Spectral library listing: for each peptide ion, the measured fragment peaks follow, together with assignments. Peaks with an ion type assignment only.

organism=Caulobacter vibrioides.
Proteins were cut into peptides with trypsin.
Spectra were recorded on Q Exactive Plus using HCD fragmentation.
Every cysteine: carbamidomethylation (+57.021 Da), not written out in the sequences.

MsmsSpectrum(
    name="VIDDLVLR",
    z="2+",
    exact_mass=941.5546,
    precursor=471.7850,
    ms2=[(72.082, 74, "V immonium"), (86.097, 100, "L/I immonium"), (112.087, 1, "R-NH3 immonium"), (175.119, 21, "y1"), (185.165, 79, "a2"), (201.124, 2, "internal ID-CO"), (213.160, 13, "b2"), (229.119, 2, "internal ID"), (271.176, 4, "y2-NH3"), (288.203, 4, "y2"), (328.188, 1, "b3"), (344.145, 6, "internal IDD"), (387.272, 5, "y3"), (443.215, 1, "b4"), (500.354, 15, "y4"), (615.381, 11, "y5"), (712.398, 2, "y6-H2O"), (730.409, 55, "y6"), (843.496, 10, "y7")]
)
Est. probability: 99%